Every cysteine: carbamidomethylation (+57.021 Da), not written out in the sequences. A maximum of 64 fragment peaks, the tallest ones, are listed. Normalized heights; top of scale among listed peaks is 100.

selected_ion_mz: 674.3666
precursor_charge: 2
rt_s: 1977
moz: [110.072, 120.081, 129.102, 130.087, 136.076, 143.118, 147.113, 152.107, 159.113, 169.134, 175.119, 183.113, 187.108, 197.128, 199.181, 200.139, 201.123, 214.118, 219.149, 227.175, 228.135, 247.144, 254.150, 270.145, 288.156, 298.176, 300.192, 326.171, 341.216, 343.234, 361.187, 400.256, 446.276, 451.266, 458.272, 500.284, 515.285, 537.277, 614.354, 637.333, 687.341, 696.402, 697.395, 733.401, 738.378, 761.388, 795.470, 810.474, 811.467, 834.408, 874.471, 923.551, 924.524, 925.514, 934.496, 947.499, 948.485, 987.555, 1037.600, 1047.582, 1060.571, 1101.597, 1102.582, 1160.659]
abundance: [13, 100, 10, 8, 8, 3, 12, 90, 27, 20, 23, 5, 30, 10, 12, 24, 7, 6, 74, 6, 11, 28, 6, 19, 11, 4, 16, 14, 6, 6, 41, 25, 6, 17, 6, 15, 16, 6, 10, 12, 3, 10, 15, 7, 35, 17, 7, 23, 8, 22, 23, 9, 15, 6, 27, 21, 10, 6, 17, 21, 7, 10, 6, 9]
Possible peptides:
* FVNILM(ox)VDGK(cr)K [highly likely, 90%]
Modified residues: oxidation on M6 and crotonylation on K10 | Molecular formula: C62H102N14O17S | Precursor mass error: -6.1 ppm | Matched intensity: 41% | Observed mass: 1346.719 Da | Residues whose order the peaks leave open: F1-V2
Interpreted peaks: immonium F (120.081), y1-H2O (129.102), y1-NH3 (130.087), y1 (147.113), a2 (219.149), b2 (247.144), int NIL (341.216), y2 (343.234), b3 (361.187), y3 (400.256), y4 (515.285), y5 (614.354), y6 (761.388), y7-CH4SO (810.474), y7 (874.471), y8-CH4SO (923.551), b8 (948.485), y8 (987.555), y9-CH4SO (1037.600), y9 (1101.597)

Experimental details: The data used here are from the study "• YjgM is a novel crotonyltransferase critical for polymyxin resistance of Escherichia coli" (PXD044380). Species: Escherichia coli. Experimental condition: material: whole-cell protein; genotype: wild type; extract: crotonyl-lysine peptide enrichment. Protease: trypsin. Spectra were recorded on Q Exactive using HCD fragmentation.